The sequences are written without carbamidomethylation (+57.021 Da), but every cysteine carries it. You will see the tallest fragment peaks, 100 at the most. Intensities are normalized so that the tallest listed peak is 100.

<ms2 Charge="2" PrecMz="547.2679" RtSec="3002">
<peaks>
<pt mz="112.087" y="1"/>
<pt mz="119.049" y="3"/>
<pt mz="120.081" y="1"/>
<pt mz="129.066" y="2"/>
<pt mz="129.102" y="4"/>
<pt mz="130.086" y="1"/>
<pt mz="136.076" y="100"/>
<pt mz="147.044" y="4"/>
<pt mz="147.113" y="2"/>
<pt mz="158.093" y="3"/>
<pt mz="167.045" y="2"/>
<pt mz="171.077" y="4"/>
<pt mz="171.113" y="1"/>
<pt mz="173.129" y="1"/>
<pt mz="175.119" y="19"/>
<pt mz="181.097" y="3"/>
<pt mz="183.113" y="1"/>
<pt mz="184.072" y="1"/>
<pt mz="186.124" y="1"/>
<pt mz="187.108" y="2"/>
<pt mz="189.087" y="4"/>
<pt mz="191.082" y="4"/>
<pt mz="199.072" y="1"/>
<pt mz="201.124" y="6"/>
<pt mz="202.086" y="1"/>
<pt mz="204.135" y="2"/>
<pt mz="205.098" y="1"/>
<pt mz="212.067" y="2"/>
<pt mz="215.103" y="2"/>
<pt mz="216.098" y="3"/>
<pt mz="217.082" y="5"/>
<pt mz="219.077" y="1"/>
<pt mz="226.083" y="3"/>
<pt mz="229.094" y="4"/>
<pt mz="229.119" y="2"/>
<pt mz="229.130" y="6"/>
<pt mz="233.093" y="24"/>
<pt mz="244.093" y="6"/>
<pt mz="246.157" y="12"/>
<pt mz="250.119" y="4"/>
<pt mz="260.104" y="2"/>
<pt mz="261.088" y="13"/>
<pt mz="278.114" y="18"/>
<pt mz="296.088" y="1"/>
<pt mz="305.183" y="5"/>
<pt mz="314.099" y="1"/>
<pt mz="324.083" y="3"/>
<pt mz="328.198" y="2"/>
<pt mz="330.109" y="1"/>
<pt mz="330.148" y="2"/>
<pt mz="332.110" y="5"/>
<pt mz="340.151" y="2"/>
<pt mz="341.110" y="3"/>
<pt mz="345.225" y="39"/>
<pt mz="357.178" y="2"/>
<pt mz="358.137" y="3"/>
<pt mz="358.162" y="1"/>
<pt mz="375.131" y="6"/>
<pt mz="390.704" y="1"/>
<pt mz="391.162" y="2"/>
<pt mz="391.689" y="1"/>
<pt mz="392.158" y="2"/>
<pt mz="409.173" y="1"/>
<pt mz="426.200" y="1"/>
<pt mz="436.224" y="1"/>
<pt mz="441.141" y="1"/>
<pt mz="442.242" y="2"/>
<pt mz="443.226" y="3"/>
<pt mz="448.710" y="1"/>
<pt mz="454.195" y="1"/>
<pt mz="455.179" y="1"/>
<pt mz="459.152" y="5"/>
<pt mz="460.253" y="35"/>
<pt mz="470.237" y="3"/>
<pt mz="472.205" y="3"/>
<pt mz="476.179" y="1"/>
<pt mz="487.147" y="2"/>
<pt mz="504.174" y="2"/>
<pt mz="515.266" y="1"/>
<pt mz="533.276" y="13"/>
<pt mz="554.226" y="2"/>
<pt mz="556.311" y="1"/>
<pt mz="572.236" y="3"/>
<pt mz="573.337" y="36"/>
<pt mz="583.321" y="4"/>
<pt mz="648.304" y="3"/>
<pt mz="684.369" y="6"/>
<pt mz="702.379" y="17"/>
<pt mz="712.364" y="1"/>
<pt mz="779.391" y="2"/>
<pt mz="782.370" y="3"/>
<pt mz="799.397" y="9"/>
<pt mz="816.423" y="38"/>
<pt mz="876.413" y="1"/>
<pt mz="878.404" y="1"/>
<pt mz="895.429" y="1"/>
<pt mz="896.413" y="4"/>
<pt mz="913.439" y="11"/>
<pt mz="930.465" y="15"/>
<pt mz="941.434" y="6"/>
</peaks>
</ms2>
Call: YNNELDVAR
Match confidence: 99%
Mods: none | Molecular formula: C46H72N14O17 | Mass error: +1.2 ppm | Intensity explained: 72% | Bond coverage: 8 of 8 | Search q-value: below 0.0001 | Protein's organism: Fusobacterium nucleatum | Measured neutral mass: 1092.521 Da | Residues the ladder does not order: none
Fragment matches:
- R-NH3 immonium, 112.087
- Y immonium, 136.076
- y1-NH3, 158.093
- int(VA), 171.113
- y1, 175.119
- int(DV-CO), 187.108
- int(LD-CO), 201.124
- int(DV), 215.103
- int(NE-CO), 216.098
- int(NE-H2O), 226.083
- int(NN), 229.094
- int(LD), 229.119
- y2-NH3, 229.130
- int(NE), 244.093
- y2, 246.157
- a2, 250.119
- b2-H2O, 260.104
- b2-NH3, 261.088
- b2, 278.114
- y3-NH3, 328.198
- int(ELD-H2O), 340.151
- y3, 345.225
- int(NEL), 357.178
- int(NNE), 358.137
- int(ELD), 358.162
- b3-NH3, 375.131
- b3, 392.158
- y4-H2O, 442.242
- y4-NH3, 443.226
- y4, 460.253
- int(NELD), 472.205
- b4-NH3, 504.174
- y5-NH3, 556.311
- y5, 573.337
- y6-H2O, 684.369
- y6, 702.379
- y7-NH3, 799.397
- y7, 816.423
- y8-NH3, 913.439
- y8, 930.465
Likely also present: TDDIDPMTGK, 2+, precursor 546.75. Ions: y1 147.113, y2 204.135, b2 217.082, y3 305.183, b3 332.110, y4 436.224, y5 533.276, y6 648.304, y8 876.413

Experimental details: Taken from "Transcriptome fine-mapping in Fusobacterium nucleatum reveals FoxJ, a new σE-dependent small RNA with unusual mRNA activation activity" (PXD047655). The biological material was derived from Fusobacterium nucleatum subsp. nucleatum ATCC 23726. Experimental condition: strain: ATCC 23726; material: cells; genome: NZ_CP028109.1. Digestion enzyme: trypsin. How were the spectra acquired? On Orbitrap Fusion, using HCD.